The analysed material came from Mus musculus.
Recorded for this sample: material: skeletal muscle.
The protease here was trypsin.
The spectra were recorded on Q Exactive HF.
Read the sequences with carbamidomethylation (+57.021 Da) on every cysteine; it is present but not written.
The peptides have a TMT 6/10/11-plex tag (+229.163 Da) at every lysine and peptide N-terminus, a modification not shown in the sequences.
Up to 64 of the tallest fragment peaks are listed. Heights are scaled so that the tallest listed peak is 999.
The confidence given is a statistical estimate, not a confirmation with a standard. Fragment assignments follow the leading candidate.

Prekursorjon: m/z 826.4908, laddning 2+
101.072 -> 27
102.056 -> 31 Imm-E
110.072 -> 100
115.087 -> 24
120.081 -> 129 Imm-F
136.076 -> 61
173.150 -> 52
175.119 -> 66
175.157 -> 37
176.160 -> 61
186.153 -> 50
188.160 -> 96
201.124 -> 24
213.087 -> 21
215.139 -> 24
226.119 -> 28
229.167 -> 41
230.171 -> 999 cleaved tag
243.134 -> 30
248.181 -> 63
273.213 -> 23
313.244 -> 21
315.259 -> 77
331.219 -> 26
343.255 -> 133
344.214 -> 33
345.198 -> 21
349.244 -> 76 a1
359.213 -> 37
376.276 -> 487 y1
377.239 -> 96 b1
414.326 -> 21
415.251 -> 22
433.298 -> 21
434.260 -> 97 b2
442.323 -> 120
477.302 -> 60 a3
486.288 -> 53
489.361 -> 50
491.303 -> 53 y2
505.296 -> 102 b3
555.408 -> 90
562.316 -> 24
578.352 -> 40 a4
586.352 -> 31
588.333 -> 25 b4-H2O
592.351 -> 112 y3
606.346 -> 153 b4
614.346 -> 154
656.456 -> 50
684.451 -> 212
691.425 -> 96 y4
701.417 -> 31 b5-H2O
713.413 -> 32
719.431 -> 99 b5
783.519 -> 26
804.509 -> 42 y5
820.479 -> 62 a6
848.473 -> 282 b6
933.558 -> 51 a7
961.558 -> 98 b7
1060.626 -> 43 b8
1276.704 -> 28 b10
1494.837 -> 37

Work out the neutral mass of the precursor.
The m/z less the proton mass (1.00728), all multiplied by 2, is 1650.967 Da.

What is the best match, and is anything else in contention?
#1 FGATLEIVTDK (confidence 0.99)

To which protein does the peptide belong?
Eukaryotic peptide chain release factor subunit 1 (Etf1, Q8BWY3), residues 385 to 395.